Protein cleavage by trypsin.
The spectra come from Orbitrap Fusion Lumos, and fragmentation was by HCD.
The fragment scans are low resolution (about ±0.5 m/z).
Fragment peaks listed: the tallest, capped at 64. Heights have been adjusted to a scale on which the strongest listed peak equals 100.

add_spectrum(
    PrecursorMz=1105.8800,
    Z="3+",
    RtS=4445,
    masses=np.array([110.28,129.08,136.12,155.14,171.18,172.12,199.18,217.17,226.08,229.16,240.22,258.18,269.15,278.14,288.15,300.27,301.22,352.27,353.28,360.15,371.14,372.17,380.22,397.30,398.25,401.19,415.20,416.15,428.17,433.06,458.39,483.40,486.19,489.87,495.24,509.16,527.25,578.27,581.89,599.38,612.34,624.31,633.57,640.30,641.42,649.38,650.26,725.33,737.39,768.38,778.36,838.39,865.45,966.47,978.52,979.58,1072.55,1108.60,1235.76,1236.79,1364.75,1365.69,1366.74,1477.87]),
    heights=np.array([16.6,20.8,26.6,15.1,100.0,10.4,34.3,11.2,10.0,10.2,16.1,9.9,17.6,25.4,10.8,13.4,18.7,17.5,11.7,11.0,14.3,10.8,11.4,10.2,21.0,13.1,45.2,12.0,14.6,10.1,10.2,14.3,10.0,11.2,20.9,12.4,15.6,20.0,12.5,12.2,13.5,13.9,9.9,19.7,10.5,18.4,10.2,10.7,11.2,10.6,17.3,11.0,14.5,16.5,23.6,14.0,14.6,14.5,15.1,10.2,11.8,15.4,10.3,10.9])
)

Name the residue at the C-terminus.
That is lysine (K).

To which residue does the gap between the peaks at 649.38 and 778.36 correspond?
Delta = 128.98; match: glutamate (E) (residue mass 129.04).

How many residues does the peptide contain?
Residues: 30.

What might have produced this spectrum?
TPPGAGDEIQLTDAIDMLIEKETVEAYHMK - 99%

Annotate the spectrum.
129.08 [y1-H2O]; 136.12 [immonium Y]; 171.18 [a2]; 199.18 [b2]; 278.14 [y2]; 397.30 [y3-H2O]; 398.25 [y3-NH3]; 415.20 [y3]; 416.15 [y3 13C]; 489.87 [y8++]; 578.27 [y4]; 649.38 [y5]; 650.26 [y5 13C]; 725.33 [b8]; 778.36 [y6]; 838.39 [b9]; 966.47 [b10]; 978.52 [y8]; 979.58 [y8 13C]; 1072.55 [y29+++]; 1235.76 [y10]; 1236.79 [y10 13C]; 1364.75 [y11]; 1477.87 [y12]

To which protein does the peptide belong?
UTP--glucose-1-phosphate uridylyltransferase (galU, P0AEP5), residues 231 to 260.

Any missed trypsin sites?
No cut occurred after K21, so the count is 1.